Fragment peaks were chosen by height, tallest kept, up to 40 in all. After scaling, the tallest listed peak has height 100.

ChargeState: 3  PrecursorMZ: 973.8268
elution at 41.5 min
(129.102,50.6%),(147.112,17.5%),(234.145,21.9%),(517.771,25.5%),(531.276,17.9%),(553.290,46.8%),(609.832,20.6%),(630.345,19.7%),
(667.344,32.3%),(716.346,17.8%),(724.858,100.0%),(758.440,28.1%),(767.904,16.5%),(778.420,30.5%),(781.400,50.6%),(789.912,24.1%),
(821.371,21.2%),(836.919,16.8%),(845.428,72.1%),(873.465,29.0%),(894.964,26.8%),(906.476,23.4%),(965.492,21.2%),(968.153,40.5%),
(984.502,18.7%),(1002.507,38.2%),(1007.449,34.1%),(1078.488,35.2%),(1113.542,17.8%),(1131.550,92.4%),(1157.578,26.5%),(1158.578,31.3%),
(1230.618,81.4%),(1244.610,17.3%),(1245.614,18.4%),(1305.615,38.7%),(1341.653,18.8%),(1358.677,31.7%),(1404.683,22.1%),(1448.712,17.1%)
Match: KALQEAHQQALDDLQVEEDKVN[-17.0265]SLSK (70%)
Neutral mass: 2918.459 Da
Peak assignments:
(129.102,50.6%) (y1-H2O),(147.112,17.5%) (y1),(234.145,21.9%) (y2),(517.771,25.5%) (b9 2+),(531.276,17.9%) (y5),(553.290,46.8%) (b10 2+),(609.832,20.6%) (b11 2+),(630.345,19.7%) (y6),
(667.344,32.3%) (b12 2+),(716.346,17.8%) (b13-NH3 2+),(724.858,100.0%) (b13 2+),(758.440,28.1%) (y7),(767.904,16.5%) (?),(778.420,30.5%) (b7),(781.400,50.6%) (b14 2+),(789.912,24.1%) (?),
(821.371,21.2%) (?),(836.919,16.8%) (b15-NH3 2+),(845.428,72.1%) (b15 2+),(873.465,29.0%) (y8),(894.964,26.8%) (b16 2+),(906.476,23.4%) (b8),(965.492,21.2%) (?),(968.153,40.5%) (precursor-NH3 3+),
(984.502,18.7%) (y9-H2O),(1002.507,38.2%) (y9),(1007.449,34.1%) (?),(1078.488,35.2%) (?),(1113.542,17.8%) (y10-H2O),(1131.550,92.4%) (y10),(1157.578,26.5%) (?),(1158.578,31.3%) (?),
(1230.618,81.4%) (y11),(1244.610,17.3%) (?),(1245.614,18.4%) (?),(1305.615,38.7%) (?),(1341.653,18.8%) (y12-NH3),(1358.677,31.7%) (y12),(1404.683,22.1%) (?),(1448.712,17.1%) (b13)

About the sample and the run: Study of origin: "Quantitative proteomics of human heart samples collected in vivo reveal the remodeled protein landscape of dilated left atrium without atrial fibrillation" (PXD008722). organism=Homo sapiens. The sample: material: right atrium biopsy; clinical group: mitral valve regurgitation; fraction: 3. Enzymatic digestion was performed using trypsin. Acquired on Q Exactive with HCD.